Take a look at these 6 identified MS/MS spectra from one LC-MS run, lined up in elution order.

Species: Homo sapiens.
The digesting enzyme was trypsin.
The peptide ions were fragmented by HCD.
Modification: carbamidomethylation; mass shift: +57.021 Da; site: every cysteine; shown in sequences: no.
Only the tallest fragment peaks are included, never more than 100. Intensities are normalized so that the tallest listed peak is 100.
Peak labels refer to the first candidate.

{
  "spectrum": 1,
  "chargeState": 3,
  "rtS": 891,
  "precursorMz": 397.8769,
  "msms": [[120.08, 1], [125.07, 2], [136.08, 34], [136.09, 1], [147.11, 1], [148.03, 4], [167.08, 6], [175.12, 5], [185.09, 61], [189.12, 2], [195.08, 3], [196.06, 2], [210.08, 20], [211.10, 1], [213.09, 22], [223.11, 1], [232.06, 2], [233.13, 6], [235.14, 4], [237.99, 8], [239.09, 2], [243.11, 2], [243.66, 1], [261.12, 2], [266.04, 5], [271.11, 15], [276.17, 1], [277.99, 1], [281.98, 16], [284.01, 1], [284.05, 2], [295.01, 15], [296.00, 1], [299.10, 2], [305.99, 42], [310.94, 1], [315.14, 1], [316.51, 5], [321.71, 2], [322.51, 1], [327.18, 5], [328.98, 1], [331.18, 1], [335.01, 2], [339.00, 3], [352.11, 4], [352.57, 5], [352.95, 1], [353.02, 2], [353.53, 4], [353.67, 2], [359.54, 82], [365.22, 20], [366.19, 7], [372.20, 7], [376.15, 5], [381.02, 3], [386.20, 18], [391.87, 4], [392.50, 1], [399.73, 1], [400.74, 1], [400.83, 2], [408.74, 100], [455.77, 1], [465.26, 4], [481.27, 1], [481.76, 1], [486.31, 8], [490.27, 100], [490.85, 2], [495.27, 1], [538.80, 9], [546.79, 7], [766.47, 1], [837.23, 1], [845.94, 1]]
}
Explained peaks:
y1	175.12
y2	276.17
y4	486.31
y4^2	243.66
y5^2	321.71
y6^2	365.22
y7^2	408.74
y8^2	490.27
y8^3	327.18
y9^2	538.80
y9^3	359.54
b2	213.09
b3	376.15
b6^2	353.67
y4-17^2	235.14
y7-18^2	399.73
y8-18^2	481.27
y8-17^2	481.76
b2-18	195.08
a2	185.09
precursor-18^3	391.87
internal-PY-28	233.13
internal-PY	261.12
internal-SSR	331.18
immonium Y	136.08
Proposed peptides: {"DPYSSRPLTR": 0.99}

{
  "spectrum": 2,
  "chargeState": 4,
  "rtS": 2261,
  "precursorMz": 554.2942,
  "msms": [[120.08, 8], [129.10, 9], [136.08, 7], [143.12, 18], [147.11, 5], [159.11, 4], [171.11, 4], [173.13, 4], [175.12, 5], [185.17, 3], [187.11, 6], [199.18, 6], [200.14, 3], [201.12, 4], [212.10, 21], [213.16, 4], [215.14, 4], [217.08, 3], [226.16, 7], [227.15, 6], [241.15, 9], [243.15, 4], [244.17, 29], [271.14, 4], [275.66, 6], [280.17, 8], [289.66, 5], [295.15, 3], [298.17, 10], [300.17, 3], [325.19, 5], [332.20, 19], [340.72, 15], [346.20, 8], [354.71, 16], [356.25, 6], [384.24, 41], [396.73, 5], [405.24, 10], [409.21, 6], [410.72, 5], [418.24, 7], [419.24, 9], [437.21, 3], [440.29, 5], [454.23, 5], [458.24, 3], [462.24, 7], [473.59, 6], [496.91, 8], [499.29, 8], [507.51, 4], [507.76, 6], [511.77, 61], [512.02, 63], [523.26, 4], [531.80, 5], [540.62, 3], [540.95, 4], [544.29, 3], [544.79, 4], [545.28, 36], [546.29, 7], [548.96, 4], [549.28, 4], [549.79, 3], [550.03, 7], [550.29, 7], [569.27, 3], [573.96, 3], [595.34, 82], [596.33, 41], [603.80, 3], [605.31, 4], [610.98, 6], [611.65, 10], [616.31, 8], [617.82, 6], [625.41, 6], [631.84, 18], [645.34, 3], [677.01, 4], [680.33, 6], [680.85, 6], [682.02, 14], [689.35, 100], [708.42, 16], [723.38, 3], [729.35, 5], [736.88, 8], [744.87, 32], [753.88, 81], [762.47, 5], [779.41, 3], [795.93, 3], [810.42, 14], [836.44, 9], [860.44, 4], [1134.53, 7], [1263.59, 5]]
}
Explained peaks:
y1	147.11
y2	244.17
y4	440.29
y6	625.41
y7	762.47
y9^2	531.80
y11^2	631.84
y12^2	689.35
y13^2	753.88
y14^2	810.42
y14^3	540.62
y16^3	610.98
b4	384.24
b5^2	241.15
b6	595.34
b6^2	298.17
b7	708.42
b7^2	354.71
b8^2	419.24
y1-18	129.10
y2-18	226.16
y13-18^2	744.87
b6-17^2	289.66
b7-17^2	346.20
b8-17^2	410.72
a4	356.25
precursor-18^4	549.79
precursor-17^4	550.03
internal-GI-28	143.12
internal-GI	171.11
internal-PN	212.10
internal-IPN	325.19
internal-PNIE	454.23
y14^3 13C	540.95
precursor-17^4 13C	550.29
Proposed peptides: {"GRGIPNIEDAENWHGKPVPK": 0.99}

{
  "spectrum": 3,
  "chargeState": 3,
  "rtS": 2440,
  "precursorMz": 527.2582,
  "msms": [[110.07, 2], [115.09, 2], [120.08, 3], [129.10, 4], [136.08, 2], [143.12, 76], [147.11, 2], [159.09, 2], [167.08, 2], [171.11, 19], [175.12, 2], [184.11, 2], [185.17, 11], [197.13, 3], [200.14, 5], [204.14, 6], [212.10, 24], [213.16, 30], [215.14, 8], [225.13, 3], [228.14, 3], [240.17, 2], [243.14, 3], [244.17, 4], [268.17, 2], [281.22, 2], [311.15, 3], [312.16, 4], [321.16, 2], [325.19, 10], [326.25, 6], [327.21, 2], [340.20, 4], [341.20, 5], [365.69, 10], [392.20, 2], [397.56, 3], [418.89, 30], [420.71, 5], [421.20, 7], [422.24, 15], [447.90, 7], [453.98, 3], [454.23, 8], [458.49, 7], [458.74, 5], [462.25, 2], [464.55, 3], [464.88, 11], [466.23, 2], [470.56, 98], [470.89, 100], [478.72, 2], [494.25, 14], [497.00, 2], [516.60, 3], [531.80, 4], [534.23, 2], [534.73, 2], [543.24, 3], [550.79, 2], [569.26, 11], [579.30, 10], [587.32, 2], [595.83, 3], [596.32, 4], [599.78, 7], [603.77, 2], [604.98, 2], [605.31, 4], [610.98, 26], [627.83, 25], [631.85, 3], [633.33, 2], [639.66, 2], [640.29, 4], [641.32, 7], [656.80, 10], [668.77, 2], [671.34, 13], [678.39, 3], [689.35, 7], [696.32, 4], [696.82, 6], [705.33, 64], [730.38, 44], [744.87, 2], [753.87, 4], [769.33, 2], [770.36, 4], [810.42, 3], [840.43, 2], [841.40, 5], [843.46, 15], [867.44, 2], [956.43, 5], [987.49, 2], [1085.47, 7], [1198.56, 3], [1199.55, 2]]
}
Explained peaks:
y1	147.11
y2	204.14
y3	341.20
y5	641.32
y5^2	321.16
y6	770.36
y7	841.40
y7^2	421.20
y8	956.43
y8^2	478.72
y9	1085.47
y9^2	543.24
y10	1198.56
y10^2	599.78
y11^2	656.80
y12^2	705.33
y12^3	470.56
b2	171.11
b3	268.17
y1-18	129.10
y9-18^2	534.23
y12-18^2	696.32
y12-17^2	696.82
a2	143.12
a3	240.17
internal-IPN	325.19
internal-PNIE	454.23
internal-PNIED	569.26
internal-PNIEDA	640.29
immonium H	110.07
immonium W	159.09
y12^3 13C	470.89
y9-18^2 13C	534.73
Proposed peptides: {"GIPNIEDAENWHGK": 0.99}

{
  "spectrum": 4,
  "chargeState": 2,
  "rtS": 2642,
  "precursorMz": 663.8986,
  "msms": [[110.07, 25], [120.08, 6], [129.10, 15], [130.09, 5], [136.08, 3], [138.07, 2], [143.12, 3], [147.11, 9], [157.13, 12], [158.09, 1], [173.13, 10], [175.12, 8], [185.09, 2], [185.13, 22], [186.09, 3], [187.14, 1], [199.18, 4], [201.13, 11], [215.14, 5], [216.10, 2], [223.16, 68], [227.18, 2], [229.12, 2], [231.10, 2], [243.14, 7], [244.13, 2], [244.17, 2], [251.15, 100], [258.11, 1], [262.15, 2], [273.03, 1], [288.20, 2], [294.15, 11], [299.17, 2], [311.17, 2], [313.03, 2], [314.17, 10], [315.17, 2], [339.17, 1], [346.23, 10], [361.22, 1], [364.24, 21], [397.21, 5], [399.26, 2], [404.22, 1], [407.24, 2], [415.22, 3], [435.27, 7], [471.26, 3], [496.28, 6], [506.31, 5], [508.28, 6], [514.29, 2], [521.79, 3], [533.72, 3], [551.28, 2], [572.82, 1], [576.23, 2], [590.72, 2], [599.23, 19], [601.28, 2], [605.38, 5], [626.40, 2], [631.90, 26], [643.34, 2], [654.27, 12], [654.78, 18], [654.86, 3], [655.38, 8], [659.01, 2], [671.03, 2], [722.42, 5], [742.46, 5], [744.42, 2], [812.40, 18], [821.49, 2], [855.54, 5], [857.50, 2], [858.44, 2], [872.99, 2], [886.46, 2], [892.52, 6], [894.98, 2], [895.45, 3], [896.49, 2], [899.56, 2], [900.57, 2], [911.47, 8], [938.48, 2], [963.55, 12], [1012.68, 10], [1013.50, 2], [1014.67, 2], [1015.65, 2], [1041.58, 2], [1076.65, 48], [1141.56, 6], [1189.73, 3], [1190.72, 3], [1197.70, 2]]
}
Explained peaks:
y1	147.11
y2	294.15
y3	407.24
y4	508.28
y6	722.42
y7	821.49
y8	892.52
y9	963.55
y10	1076.65
y11	1189.73
b2	251.15
b3	364.24
b4	435.27
b5	506.31
b6	605.38
y1-18	129.10
y1-17	130.09
y9-64	899.56
b3-18	346.23
a2	223.16
precursor-64^2	631.90
precursor-17^2	655.38
internal-IA-28	157.13
internal-VT-28	173.13
internal-IA	185.13
internal-TL-28	187.14
internal-II-28	199.18
internal-VT	201.13
internal-TL	215.14
internal-II	227.18
immonium H	110.07
y9-64 13C	900.57
Proposed peptides: {"HIIAAVTLTLM[Oxidation]K": 0.99}

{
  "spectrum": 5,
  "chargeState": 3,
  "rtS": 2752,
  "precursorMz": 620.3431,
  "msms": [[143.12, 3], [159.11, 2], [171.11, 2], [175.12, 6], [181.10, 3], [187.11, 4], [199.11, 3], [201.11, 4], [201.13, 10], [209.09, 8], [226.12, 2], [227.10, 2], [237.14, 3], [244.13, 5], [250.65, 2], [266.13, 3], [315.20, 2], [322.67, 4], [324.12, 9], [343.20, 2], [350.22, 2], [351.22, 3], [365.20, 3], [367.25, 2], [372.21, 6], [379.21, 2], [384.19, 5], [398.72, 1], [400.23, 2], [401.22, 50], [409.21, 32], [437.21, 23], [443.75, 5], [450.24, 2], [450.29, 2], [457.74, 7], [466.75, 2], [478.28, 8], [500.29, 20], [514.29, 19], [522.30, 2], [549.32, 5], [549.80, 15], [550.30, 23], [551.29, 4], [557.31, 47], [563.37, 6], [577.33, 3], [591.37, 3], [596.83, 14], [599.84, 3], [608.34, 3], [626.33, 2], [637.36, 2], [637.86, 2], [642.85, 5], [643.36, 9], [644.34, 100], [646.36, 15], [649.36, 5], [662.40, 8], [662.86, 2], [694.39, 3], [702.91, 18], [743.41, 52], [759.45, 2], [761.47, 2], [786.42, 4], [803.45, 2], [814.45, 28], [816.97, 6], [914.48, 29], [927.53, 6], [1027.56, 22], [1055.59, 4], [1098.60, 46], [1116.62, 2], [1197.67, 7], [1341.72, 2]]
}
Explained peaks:
y1	175.12
y3	401.22
y3^2	201.11
y4	500.29
y4^2	250.65
y5	557.31
y6	644.34
y6^2	322.67
y7	743.41
y7^2	372.21
y8	814.45
y9	927.53
y10	1055.59
y11^2	596.83
y12^2	646.36
y13^2	702.91
y14^2	759.45
y15^2	816.97
y16^3	577.33
b2	227.10
b8^2	466.75
b10	1116.62
y3-17	384.19
y6-18	626.33
y8-18^2	398.72
y12-18^2	637.36
y12-17^2	637.86
y13-17^2	694.39
b2-18	209.09
b3-18	324.12
b4-18	437.21
b6-18	649.36
b7-18	786.42
b8-18	914.48
b8-18^2	457.74
b9-18	1027.56
b9-18^2	514.29
b10-18	1098.60
b10-18^2	549.80
b11-18	1197.67
b12-18^2	642.85
b13-18	1341.72
a2	199.11
internal-AV-28	143.12
internal-VS-28	159.11
internal-AV	171.11
internal-VS	187.11
internal-VSG-18	226.12
internal-VH	237.14
internal-VSG	244.13
internal-HQ	266.13
internal-VSGV	343.20
internal-LVH	350.22
internal-VHQ	365.20
internal-HQL	379.21
internal-LVHQ	478.28
Proposed peptides: {"EPDILVHQLAVSGVPQ[Deamidated]R": 0.99}

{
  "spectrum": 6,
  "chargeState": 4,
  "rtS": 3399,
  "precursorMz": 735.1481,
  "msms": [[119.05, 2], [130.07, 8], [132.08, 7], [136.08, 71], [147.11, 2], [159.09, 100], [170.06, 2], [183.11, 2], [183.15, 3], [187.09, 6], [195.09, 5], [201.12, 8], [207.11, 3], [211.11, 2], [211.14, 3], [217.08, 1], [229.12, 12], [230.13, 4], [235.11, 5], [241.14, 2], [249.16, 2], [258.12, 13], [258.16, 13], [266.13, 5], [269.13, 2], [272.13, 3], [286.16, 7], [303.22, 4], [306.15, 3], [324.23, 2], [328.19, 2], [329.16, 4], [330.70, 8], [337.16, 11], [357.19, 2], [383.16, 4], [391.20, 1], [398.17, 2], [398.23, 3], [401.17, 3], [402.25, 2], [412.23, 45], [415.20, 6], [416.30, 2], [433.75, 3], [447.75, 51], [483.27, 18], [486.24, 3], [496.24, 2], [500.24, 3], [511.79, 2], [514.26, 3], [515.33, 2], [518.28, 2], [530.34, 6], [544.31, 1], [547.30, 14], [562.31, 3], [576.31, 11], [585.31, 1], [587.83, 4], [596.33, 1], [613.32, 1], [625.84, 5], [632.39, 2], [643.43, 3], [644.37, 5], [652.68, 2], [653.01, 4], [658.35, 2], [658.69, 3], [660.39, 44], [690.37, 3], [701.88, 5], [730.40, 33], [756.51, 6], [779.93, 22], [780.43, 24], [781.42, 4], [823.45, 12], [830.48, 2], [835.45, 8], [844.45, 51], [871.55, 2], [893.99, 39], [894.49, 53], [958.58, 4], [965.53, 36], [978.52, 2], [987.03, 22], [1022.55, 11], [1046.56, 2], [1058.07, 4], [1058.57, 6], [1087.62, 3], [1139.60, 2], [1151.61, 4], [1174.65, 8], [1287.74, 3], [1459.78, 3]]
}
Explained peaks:
y1	147.11
y2	303.22
y3	416.30
y4	530.34
y5	643.43
y6	756.51
y7	871.55
y8	958.58
y9	1087.62
y9^2	544.31
y10	1174.65
y10^2	587.83
y11	1287.74
y11^2	644.37
y12^2	701.88
y13	1459.78
y13^2	730.40
y14^2	779.93
y15^2	844.45
y16^2	893.99
y16^3	596.33
y17^2	987.03
y17^3	658.35
y18^2	1022.55
y19^2	1058.07
y20^2	1139.60
b2	195.09
b3	266.13
b4	337.16
b6	547.30
b7	660.39
b7^2	330.70
b8	823.45
b8^2	412.23
b9	894.49
b9^2	447.75
b10	965.53
b10^2	483.27
b11	1151.61
b11^2	576.31
b12^2	625.84
b13^2	690.37
y17-17^2	978.52
a7	632.39
internal-IS-18	183.11
internal-PI-28	183.15
internal-IS	201.12
internal-YA-28	207.11
internal-VE-18	211.11
internal-PI	211.14
internal-SE	217.08
internal-VE	229.12
internal-AW-28	230.13
internal-YA	235.11
internal-AW	258.12
internal-WV-28	258.16
internal-VGD	272.13
internal-WV	286.16
internal-YAA	306.15
internal-PIL	324.23
internal-VEV	328.19
internal-AAW	329.16
internal-EVGD	401.17
internal-WVE	415.20
internal-AWVE	486.24
immonium Y	136.08
immonium W	159.09
y17^3 13C	658.69
y14^2 13C	780.43
y19^2 13C	1058.57
Proposed peptides: {"GHAAPILYAAWVEVGDISESDLLNLRK": 0.99}